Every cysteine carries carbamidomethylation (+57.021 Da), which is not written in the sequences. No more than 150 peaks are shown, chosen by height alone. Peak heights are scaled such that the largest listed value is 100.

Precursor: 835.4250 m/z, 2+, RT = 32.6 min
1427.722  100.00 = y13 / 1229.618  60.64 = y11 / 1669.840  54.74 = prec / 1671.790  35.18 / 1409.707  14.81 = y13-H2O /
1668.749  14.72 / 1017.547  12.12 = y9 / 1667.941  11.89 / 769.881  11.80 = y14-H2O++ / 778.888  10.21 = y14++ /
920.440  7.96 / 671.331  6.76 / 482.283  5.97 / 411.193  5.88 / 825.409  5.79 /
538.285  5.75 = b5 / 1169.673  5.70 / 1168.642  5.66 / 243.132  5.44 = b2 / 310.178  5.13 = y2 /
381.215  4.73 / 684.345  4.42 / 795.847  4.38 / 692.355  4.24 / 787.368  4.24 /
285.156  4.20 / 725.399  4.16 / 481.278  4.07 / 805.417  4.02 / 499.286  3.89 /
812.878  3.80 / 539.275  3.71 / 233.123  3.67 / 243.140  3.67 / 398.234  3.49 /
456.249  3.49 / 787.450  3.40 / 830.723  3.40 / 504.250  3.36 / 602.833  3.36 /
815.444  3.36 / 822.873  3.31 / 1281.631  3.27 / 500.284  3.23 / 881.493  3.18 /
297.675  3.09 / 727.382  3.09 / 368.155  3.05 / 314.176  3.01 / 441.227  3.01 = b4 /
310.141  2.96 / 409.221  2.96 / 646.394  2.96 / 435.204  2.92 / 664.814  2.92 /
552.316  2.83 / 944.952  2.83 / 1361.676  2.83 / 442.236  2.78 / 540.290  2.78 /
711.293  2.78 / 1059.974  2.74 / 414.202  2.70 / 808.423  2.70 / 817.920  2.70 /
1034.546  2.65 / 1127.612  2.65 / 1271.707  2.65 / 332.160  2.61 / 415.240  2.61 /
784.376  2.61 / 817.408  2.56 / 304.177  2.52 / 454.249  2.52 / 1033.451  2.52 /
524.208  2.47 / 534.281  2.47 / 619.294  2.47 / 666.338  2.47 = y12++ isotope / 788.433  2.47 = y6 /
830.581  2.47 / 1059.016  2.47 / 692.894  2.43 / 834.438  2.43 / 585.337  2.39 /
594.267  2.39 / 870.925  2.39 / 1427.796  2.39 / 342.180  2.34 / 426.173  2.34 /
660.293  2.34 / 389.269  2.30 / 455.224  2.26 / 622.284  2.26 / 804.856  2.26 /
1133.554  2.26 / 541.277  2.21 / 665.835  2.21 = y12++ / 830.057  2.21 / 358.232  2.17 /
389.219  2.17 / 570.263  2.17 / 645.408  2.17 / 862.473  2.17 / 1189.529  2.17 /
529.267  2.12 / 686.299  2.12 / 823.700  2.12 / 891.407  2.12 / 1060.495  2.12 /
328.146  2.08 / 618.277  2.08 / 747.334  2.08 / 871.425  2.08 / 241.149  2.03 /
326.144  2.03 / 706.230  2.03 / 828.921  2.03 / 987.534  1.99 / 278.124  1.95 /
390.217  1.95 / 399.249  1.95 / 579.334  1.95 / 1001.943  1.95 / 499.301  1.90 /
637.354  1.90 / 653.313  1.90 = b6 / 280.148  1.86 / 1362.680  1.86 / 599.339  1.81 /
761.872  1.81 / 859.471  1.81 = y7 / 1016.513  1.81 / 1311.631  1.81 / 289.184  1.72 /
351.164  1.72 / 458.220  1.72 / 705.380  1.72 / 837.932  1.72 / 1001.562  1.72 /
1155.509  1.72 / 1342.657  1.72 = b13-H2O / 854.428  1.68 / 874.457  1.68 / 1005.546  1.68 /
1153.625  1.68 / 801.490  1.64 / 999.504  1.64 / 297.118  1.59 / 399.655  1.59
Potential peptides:
1) IEPTPDGTAHILDYK (0.99)
Molecular formula: C75H116N18O25
Calculated monoisotopic mass: 1668.8359 Da
Share of listed intensity explained: 41%
Bonds covered: 9 of 14
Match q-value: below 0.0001
Species: Caulobacter vibrioides
Neutral mass: 1668.835 Da

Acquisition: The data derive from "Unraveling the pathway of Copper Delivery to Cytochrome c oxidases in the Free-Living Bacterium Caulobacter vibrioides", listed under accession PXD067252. Source organism: Caulobacter vibrioides NA1000. Digest: trypsin. Instrument for these spectra: timsTOF Pro.